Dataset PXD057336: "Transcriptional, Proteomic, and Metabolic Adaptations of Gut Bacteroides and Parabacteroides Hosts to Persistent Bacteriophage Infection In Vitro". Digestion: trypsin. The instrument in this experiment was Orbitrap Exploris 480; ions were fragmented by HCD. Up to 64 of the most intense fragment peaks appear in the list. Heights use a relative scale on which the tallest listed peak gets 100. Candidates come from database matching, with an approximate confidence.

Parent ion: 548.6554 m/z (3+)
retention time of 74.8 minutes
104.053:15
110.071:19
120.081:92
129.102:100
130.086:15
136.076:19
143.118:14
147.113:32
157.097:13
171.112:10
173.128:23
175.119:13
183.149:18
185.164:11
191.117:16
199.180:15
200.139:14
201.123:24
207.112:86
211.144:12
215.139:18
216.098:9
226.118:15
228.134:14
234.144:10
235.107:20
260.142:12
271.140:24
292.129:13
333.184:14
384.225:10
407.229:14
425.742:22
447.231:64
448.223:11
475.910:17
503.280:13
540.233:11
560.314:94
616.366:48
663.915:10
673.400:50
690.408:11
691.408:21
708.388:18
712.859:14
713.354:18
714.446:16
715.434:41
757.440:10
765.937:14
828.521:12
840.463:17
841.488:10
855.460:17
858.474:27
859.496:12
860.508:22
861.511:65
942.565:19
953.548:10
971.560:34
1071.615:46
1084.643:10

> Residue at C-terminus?
Arginine [R].

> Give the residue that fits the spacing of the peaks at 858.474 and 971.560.
The two peaks differ by 113.086; this matches leucine or isoleucine (L/I), residue mass 113.084.

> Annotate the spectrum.
- immonium M, 104.053
- a2, 173.128
- y1, 175.119
- b2, 201.123
- y4, 447.231
- y5, 560.314
- y6, 673.400
- y14++, 765.937
- b8-H2O, 840.463
- b8, 858.474
- b9-H2O, 953.548
- b9, 971.560
- y10, 1071.615
- b10, 1084.643

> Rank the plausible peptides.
{"LSLMKPTSIIINTGR": "90%", "LSLMKPTSILINTGR": "10%"}
I/L variants: identical fragment masses.

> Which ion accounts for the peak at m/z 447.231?
m/z 447.231, ion y4, the last 4 residues (NTGR), charge 1+.

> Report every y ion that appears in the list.
y1, y4, y5, y6, y10 and y14.

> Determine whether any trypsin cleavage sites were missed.
No site was missed.